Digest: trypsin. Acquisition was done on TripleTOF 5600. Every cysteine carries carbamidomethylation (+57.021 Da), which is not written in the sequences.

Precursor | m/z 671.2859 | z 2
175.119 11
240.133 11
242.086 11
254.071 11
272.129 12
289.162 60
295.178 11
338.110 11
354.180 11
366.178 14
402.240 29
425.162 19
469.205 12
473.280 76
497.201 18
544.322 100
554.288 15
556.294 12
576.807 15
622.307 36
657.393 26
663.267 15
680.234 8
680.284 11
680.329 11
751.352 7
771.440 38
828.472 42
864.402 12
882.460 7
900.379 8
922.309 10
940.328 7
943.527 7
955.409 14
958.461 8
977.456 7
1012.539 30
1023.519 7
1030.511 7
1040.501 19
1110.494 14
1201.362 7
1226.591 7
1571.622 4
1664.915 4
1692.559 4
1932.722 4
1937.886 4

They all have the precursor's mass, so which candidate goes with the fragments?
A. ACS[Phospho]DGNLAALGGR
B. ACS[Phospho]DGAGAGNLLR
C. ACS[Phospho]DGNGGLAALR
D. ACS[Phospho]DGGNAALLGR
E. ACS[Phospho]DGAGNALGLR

ACS[Phospho]DGNLAALGGR, option A.

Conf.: secure
Labelled peaks:
175.119,y1
289.162,y3
402.240,y4
473.280,y5
544.322,y6
622.307,parent-H3PO4^2+
657.393,y7
771.440,y8
828.472,y9
922.309,b9-H2O
940.328,b9
1110.494,y11